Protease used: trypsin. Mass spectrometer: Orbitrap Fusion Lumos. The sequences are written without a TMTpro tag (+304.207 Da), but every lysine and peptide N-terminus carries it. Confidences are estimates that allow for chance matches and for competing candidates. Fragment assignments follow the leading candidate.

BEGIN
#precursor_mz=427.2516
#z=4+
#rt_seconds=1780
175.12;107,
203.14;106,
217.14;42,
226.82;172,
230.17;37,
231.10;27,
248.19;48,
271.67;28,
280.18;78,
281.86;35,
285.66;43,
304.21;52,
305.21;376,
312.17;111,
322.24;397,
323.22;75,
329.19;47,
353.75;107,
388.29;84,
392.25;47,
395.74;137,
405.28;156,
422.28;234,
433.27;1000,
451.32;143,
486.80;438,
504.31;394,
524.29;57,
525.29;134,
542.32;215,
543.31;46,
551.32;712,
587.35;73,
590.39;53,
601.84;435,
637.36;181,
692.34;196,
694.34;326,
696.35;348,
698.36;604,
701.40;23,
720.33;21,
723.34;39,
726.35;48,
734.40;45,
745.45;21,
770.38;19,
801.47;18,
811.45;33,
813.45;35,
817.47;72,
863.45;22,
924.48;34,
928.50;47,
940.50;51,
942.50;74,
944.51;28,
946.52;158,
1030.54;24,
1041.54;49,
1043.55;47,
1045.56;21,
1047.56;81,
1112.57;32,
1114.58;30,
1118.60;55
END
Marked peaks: 451.32 y1, 304.21 y2²⁺, 203.14 y2³⁺, 353.75 y3²⁺, 422.28 y4²⁺, 281.86 y4³⁺, 486.80 y5²⁺, 551.32 y6²⁺, 601.84 y7²⁺, 637.36 y8²⁺, 433.27 b1, 504.31 b2, 734.40 b4, 863.45 b5, 590.39 y2-NH3, 542.32 y6-H2O²⁺, 587.35 b3-H2O, 405.28 a1, 231.10 int. TE, 305.21 whole tag
Call: QATEEHVRK (prob. 99%)
Chemical formula: C61[13C]14H126N18[15N]4O22 | Matched intensity: 53% | Backbone bonds with an ion: 8 of 8 | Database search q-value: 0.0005 | Neutral mass: 1704.977 Da